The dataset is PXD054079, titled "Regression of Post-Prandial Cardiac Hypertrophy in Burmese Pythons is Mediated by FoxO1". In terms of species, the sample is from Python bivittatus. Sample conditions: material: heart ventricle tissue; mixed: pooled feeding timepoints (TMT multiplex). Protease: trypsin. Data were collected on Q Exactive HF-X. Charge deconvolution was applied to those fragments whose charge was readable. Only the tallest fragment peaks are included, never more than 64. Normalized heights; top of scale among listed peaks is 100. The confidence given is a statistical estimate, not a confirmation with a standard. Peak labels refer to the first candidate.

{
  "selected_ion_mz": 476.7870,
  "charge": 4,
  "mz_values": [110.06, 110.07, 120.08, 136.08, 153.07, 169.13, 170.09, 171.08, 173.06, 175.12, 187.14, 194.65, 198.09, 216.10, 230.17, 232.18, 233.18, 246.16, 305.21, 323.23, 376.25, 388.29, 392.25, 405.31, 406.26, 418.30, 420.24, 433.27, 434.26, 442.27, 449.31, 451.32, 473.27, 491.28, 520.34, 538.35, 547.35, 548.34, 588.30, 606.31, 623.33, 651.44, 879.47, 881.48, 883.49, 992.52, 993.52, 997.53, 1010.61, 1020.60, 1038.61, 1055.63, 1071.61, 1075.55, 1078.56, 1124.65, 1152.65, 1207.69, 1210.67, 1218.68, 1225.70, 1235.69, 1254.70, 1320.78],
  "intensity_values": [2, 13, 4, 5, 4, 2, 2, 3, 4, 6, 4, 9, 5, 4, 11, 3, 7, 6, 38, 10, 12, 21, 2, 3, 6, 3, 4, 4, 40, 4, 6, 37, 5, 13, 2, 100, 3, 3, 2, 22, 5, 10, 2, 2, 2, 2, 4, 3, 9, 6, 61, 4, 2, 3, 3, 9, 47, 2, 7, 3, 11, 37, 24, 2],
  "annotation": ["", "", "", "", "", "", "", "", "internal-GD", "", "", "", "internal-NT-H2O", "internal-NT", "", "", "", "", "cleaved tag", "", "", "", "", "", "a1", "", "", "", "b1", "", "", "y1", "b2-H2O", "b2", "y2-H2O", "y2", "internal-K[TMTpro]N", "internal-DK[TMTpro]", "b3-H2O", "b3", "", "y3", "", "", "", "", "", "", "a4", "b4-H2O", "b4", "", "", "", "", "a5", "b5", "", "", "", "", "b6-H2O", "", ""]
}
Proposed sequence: [TMTpro]-EGDK[TMTpro]NTLSK[TMTpro]
Conf.: 0.99
Mods: a TMTpro tag on the N-terminus, a TMTpro tag on K4 and a TMTpro tag on K9
Theoretical neutral mass: 1903.1196 Da
Mass error: -0.4 ppm
Explained intensity: 66%
Bonds covered: 8 of 8
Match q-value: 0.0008
Protein's organism: Python bivittatus